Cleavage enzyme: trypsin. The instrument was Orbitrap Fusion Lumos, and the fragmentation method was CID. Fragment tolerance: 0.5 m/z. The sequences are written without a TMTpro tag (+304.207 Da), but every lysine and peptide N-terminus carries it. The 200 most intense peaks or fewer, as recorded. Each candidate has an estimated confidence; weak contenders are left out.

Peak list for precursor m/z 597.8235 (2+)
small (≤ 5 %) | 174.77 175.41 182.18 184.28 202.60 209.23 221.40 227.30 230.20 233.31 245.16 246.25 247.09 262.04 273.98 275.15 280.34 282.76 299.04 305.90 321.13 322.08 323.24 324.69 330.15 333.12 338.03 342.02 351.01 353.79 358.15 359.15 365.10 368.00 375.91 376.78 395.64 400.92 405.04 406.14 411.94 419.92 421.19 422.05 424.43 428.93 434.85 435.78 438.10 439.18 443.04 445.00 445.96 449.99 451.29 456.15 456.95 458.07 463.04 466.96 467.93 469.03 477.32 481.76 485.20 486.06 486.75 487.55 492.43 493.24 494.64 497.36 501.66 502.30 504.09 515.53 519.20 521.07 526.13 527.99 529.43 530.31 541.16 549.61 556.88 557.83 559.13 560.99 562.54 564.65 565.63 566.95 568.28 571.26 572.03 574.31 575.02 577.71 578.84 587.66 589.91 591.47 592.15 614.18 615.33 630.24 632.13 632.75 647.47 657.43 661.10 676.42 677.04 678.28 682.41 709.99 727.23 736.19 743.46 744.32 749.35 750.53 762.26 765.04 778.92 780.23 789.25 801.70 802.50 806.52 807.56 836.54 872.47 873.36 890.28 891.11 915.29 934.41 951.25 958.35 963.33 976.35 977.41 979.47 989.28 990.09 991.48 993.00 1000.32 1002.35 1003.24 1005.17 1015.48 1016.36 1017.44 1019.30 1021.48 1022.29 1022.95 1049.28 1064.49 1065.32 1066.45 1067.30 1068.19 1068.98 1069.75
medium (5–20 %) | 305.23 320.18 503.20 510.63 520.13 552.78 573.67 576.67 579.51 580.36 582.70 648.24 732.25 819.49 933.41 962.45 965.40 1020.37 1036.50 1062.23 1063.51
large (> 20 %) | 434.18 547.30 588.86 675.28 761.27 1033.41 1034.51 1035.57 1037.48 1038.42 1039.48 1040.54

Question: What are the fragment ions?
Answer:
- 262.04: y2
- 463.04: y4
- 520.13: y5
- 648.24: y6
- 761.27: y7
- 434.18: b1
- 547.30: b2
- 675.28: b3
- 732.25: b4
- 819.49: b5
- 933.41: b6
- 1020.37: b7
- 503.20: y5-NH3
- 744.32: y7-NH3
- 406.14: a1
- 588.86: prec-H2O++
- 504.09: y5-NH3 isotope
- 521.07: y5 isotope
- 676.42: b3 isotope
- 762.26: y7 isotope
- 934.41: b6 isotope
- 1021.48: b7 isotope

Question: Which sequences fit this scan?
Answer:
- ELQGSNSR, probability 99%